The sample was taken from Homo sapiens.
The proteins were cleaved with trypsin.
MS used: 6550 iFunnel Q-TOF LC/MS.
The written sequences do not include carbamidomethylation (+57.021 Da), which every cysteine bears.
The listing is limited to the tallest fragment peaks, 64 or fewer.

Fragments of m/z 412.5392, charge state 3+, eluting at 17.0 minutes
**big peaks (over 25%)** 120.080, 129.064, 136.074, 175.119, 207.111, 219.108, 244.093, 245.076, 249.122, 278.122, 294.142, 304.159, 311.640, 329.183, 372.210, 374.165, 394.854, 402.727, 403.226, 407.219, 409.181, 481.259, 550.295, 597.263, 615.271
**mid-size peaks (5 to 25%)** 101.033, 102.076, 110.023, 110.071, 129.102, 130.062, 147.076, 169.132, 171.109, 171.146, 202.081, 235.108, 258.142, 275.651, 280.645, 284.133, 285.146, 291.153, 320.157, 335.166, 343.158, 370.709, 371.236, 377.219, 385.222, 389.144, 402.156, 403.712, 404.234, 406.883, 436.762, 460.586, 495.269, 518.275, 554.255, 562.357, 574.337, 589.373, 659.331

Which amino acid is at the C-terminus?
Arginine (R)

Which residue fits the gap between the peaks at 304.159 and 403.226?
Subtraction gives 99.067, which matches the residue mass of valine (V) (99.068).

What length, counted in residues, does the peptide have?
Its length is 11 residues.

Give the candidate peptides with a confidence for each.
- DQVANSAFVER 0.99

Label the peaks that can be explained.
ion	m/z
imm(F)	120.08
y1	175.12
b2	244.09
y4^2+	275.65
y2	304.16
b3	343.16
y3-H2O	385.22
y3	403.23
y4	550.30
b6-H2O	597.26
b6	615.27

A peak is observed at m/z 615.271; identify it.
The ion at m/z 615.271 is b6, corresponding to the first 6 residues (DQVANS), charge 1+.

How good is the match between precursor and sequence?
Expected m/z 412.5387; deviation +1.3 ppm.

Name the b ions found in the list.
b2, b3 and b6.

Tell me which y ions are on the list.
y1, y2, y3 and y4.